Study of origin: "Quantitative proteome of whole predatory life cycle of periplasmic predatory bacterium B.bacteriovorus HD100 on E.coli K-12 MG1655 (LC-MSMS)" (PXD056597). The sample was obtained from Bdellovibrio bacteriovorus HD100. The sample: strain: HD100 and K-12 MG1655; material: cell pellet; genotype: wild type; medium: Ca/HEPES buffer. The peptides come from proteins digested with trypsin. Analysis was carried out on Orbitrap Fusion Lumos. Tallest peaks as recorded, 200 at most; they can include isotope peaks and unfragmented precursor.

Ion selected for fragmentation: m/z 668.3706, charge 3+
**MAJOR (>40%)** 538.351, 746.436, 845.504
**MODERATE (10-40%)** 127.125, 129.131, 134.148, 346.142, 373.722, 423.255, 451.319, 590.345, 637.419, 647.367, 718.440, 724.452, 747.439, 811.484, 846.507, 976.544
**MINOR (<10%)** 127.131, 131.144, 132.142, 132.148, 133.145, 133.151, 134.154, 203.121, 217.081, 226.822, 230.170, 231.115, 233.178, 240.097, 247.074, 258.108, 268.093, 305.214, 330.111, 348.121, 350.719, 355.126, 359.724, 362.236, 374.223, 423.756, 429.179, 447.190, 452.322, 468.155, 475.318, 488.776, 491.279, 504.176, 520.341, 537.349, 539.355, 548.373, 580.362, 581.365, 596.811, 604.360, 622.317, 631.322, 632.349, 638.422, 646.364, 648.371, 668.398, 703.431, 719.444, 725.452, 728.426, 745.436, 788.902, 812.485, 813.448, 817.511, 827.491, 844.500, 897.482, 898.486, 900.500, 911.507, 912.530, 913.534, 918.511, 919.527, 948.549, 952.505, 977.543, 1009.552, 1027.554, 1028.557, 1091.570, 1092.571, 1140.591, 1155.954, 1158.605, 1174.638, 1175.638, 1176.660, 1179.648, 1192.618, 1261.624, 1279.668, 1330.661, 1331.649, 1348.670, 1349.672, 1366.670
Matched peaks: 451.319 = y1; 538.351 = y2; 637.419 = y3; 724.452 = y4; 811.484 = y5; 912.530 = y6; 1027.554 = y7; 1158.605 = y8; 362.236 = b1; 475.318 = b2; 590.345 = b3; 647.367 = b4; 746.436 = b5; 845.504 = b6; 976.544 = b7; 1091.570 = b8; 1192.618 = b9; 520.341 = y2-18; 1009.552 = y7-18; 1140.591 = y8-18; 728.426 = b5-18; 827.491 = b6-18; 1348.670 = b11-18; 718.440 = a5; 817.511 = a6; 948.549 = a7; 203.121 = int. VM-28; 217.081 = int. DT; 231.115 = int. VM; 247.074 = int. MD; 330.111 = int. MDT-18; 346.142 = int. VMD; 348.121 = int. MDT; 447.190 = int. VMDT; 305.214 = intact tag; 127.125 = reporter ion; 127.131 = reporter ion; 129.131 = reporter ion; 131.144 = reporter ion; 132.142 = reporter ion; 132.148 = reporter ion; 133.145 = reporter ion; 133.151 = reporter ion; 134.148 = reporter ion; 134.154 = reporter ion; 452.322 = y1 13C; 539.355 = y2 13C; 638.422 = y3 13C; 648.371 = b4 13C; 719.444 = a5 13C; 725.452 = y4 13C; 747.439 = b5 13C; 812.485 = y5 13C; 846.507 = b6 13C; 913.534 = y6 13C; 977.543 = b7 13C; 1028.557 = y7 13C; 1092.571 = b8 13C; 1349.672 = b11-18 13C
Top hit: (+304.21)-GLDGVVMDTSSVSK(+304.21)
Confidence in the match: almost certain
Next best: none close
Modified residues: a TMTpro tag on the N-terminus and a TMTpro tag on K14 | Theoretical neutral mass: 2002.0902 Da | Precursor mass error: -0.1 ppm | Explained intensity: 83% | Cleavages seen: 13 of 13 | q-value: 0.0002 | Measured neutral mass: 2002.090 Da